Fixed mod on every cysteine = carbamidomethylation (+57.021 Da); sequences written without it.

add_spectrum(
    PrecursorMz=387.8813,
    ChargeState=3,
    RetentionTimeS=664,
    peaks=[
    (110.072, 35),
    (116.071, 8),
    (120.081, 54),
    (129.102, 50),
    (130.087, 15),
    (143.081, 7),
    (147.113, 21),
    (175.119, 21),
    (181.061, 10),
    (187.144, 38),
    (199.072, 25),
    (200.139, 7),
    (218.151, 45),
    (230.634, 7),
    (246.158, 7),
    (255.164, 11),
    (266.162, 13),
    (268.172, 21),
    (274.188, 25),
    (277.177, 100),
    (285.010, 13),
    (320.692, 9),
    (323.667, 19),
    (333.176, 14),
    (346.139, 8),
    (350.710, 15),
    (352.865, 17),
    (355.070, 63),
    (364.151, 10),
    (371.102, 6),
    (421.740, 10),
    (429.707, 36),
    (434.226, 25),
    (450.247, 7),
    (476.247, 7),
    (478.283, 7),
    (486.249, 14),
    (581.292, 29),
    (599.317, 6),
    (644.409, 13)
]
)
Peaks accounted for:
mz,ion
147.113,y1
218.151,y2
333.176,y3
434.226,y4
581.292,y5
266.162,b2
129.102,y1-H2O
130.087,y1-NH3
200.139,y2-H2O
450.247,b4-H2O
346.139,int. FTD-H2O
364.151,int. FTD
110.072,immonium H
120.081,immonium F
Proposed sequence: HKTTIFTDAK, probability 99%
Calculated mass: 1160.6190 Da
Precursor mass error: +2.7 ppm
Explained intensity: 39%
Backbone bonds with an ion: 6 of 9
Taxon: Homo sapiens
Measured neutral mass: 1160.622 Da
Stretches of unproven order: H1-K2, T3-I5

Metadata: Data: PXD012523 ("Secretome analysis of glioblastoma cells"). Organism(s): Homo sapiens. Sample details: strain: LN308 glioblastoma cell line; material: conditioned medium (secretome); medium: serum-free DMEM; extract: ethanol-precipitated proteins, tryptic digest. Digest: trypsin. Measured on Q Exactive (HCD).